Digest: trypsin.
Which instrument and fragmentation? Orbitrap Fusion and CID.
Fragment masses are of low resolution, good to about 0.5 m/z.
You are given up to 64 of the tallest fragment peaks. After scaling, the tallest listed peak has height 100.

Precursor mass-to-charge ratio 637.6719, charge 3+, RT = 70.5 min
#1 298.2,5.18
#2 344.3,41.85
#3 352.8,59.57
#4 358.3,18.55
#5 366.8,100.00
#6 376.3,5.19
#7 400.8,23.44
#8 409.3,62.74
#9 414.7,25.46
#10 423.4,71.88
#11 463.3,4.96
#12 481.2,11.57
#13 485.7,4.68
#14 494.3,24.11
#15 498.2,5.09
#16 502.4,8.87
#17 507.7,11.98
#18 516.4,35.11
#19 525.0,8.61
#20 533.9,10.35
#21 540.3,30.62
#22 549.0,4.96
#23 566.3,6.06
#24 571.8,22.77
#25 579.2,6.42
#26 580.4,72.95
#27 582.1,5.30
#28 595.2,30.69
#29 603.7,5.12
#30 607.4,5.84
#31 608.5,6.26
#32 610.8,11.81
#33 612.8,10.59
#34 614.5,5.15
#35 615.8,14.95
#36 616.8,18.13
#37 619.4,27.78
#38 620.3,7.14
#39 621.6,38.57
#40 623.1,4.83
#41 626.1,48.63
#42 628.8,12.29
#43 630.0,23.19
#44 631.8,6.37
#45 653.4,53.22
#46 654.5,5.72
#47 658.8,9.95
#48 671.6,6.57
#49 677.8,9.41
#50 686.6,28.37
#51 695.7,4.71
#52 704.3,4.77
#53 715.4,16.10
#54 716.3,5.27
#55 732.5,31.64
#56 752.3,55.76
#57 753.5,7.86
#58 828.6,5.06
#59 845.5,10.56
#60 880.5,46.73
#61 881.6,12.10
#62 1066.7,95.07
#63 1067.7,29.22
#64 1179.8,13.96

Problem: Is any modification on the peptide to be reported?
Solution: The answer is yes: a TMT 6/10/11-plex tag on the N-terminus.

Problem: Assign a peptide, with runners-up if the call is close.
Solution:
  (tmt)-NHNHIWQVLMYAR - very high

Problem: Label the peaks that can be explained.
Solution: b3^2 (298.2) | b1 (344.3) | b4^2 (366.8) | y3 (409.3) | b5^2 (423.4) | b2-18 (463.3) | b2 (481.2) | b6^2 (516.4) | y8^2 (533.9) | y4 (540.3) | b7^2 (580.4) | b3 (595.2) | b8^2 (630.0) | prec-18^3 (631.8) | y5 (653.4) | y5 iso1 (654.5) | y10^2 (658.8) | b9-17^2 or b9-18^2 (677.8) | b9^2 (686.6) | b4-17 (715.4) | b4-17 iso1 (716.3) | b4 (732.5) | y6 (752.3) | y6 iso1 (753.5) | b5 (845.5) | y7 (880.5) | y7 iso1 (881.6) | y8 (1066.7) | y8 iso1 (1067.7) | y9 (1179.8)